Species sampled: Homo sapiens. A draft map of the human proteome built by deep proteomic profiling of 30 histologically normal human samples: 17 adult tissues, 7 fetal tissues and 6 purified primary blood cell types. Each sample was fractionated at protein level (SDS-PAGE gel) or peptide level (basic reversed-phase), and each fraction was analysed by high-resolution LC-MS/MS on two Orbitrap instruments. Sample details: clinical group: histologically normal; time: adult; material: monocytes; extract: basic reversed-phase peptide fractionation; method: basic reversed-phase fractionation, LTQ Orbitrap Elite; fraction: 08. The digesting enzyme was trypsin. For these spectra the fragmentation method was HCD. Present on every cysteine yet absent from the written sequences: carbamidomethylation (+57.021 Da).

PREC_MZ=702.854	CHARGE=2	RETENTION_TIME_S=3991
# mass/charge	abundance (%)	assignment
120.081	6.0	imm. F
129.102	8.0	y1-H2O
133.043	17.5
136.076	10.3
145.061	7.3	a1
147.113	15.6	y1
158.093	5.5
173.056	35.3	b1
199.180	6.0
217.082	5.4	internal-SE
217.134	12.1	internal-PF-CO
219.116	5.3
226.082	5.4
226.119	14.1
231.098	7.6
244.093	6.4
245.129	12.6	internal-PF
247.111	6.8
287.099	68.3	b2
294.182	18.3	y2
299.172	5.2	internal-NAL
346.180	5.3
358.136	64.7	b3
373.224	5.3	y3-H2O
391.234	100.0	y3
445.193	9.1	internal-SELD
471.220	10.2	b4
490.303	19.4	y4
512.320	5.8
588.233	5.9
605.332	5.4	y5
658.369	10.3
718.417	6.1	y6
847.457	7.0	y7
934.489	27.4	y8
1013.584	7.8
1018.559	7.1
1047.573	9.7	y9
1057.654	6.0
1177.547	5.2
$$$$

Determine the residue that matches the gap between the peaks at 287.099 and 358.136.
gap=71.037; residue=alanine (A); residue mass=71.037

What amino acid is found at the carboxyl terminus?
K, lysine.

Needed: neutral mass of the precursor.
(m/z − 1.00728) × 2 = 1403.693 Da.

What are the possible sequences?
1. [Carbamyl]-ENALSELDVPFK, probability 99%

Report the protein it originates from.
Intermembrane lipid transfer protein VPS13C (VPS13C, Q709C8), residues 45 to 56.

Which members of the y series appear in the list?
y1, y2, y3, y4, y5, y6, y7, y8 and y9.